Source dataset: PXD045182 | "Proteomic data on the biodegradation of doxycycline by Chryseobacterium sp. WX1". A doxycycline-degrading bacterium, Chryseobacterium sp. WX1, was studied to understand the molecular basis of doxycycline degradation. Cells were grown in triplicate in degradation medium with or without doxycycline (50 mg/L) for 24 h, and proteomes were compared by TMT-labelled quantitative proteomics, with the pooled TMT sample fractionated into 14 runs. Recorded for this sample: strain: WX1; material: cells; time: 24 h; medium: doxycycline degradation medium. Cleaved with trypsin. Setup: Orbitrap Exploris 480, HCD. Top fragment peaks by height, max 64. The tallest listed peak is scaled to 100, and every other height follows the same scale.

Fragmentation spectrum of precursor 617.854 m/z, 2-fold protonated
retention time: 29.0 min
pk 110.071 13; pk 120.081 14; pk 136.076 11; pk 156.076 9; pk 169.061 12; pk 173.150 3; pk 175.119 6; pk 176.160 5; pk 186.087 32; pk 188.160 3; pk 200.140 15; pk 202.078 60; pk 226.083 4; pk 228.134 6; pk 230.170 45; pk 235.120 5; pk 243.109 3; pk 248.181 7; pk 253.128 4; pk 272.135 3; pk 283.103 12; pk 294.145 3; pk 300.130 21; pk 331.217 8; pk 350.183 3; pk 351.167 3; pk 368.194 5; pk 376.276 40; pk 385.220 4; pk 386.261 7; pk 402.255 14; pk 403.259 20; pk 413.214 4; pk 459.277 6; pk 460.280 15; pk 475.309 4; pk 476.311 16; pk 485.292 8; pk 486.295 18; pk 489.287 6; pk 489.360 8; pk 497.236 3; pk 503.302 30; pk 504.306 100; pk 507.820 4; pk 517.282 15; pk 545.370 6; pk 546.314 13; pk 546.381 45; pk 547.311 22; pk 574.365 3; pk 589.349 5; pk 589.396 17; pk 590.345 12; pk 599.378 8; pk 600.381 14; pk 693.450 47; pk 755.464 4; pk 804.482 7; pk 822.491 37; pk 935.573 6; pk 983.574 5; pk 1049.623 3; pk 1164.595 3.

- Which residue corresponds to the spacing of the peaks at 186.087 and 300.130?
  Subtraction gives 114.043, which matches the residue mass of asparagine (N) (114.043).

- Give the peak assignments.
  y1 376.276; y2 489.360; y3 546.381; y4 693.450; y5 822.491; y6 935.573; y7 1049.623; b2 186.087; b3 300.130; b4 413.214; y5-H2O 804.482; b2-NH3 169.061; b3-NH3 283.103; a3 272.135; a4 385.220; imm(F) 120.081; whole tag 230.170

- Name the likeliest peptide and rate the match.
  GQNIEFGLK(tmt) [confident]

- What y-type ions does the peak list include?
  y1, y2, y3, y4, y5, y6 and y7.